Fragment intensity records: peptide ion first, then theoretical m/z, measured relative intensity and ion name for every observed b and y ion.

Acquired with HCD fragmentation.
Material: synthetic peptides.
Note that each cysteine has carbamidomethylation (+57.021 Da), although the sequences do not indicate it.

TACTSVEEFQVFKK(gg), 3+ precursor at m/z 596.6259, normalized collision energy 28
173.092: I = 36 "b2"
261.156: I = 55 "y1"
333.123: I = 12 "b3"
389.251: I = 51 "y2"
434.170: I = 7 "b4"
455.761: I = 9 "y6++"
521.202: I = 7 "b5"
536.319: I = 94 "y3"
635.388: I = 100 "y4"
677.854: I = 6 "y10++"
728.378: I = 18 "y11++"
749.313: I = 16 "b7"
763.446: I = 44 "y5"
808.393: I = 33 "y12++"
878.356: I = 40 "b8"
910.515: I = 37 "y6"
1039.557: I = 24 "y7"
1153.483: I = 7 "b10"
1168.600: I = 22 "y8"
1354.700: I = 7 "y10"

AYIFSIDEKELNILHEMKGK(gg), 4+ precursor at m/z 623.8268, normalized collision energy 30
235.108: I = 41 "b2"
261.156: I = 11 "y1"
318.177: I = 7 "y2"
348.192: I = 13 "b3"
422.211: I = 15 "y6++"
446.272: I = 2 "y3"
478.753: I = 5 "y7++"
561.635: I = 4 "y13+++"
577.313: I = 6 "y4"
592.316: I = 2 "y9++"
599.977: I = 3 "y14+++"
637.672: I = 10 "y15+++"
648.858: I = 2 "y10++"
666.682: I = 41 "y16+++"
695.376: I = 3 "b6"
706.355: I = 11 "y5"
713.380: I = 7 "y11++"
715.705: I = 100 "y17+++"
753.400: I = 78 "y18+++"
777.427: I = 13 "y12++"
807.754: I = 7 "y19+++"
841.948: I = 12 "y13++"
843.414: I = 17 "y6"
899.462: I = 19 "y14++"
956.004: I = 7 "y15++"
956.498: I = 11 "y7"
999.520: I = 29 "y16++"
1073.054: I = 9 "y17++"

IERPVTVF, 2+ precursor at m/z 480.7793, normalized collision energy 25
166.086: I = 85 "y1"
243.134: I = 3 "b2"
265.155: I = 17 "y2"
298.182: I = 1 "b5++"
348.706: I = 12 "b6++"
398.240: I = 10 "b7++"
399.235: I = 6 "b3"
562.324: I = 1 "y5"
595.356: I = 11 "b5"
696.404: I = 72 "b6"
795.472: I = 100 "b7"
847.467: I = 5 "y7"

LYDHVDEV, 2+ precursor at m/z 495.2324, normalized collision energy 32
118.086: I = 96 "y1"
247.129: I = 4 "y2"
265.124: I = 3 "b4++"
277.155: I = 16 "b2"
372.172: I = 14 "b6++"
392.182: I = 5 "b3"
461.224: I = 3 "y4"
529.241: I = 45 "b4"
598.283: I = 21 "y5"
628.309: I = 35 "b5"
713.310: I = 40 "y6"
743.336: I = 100 "b6"
872.378: I = 65 "b7"
876.373: I = 46 "y7"

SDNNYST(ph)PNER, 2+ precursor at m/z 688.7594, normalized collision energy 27
175.119: I = 9 "y1"
203.066: I = 10 "b2"
304.162: I = 7 "y2"
317.109: I = 8 "b3"
392.155: I = 6 "y6++"
418.204: I = 4 "y3"
431.152: I = 24 "b4"
515.257: I = 93 "y4"
530.708: I = 4 "y8++"
587.730: I = 11 "y9++"
594.215: I = 36 "b5"
681.247: I = 3 "b6"
696.271: I = 16 "y5"
783.303: I = 100 "y6"
946.367: I = 43 "y7"
1060.410: I = 18 "y8"
1174.453: I = 4 "y9"

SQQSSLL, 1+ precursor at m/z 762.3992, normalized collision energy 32
216.098: I = 100 "b2"
245.186: I = 4 "y2"
344.156: I = 43 "b3"
431.188: I = 13 "b4"
518.221: I = 6 "b5"
547.309: I = 7 "y5"
631.305: I = 5 "b6"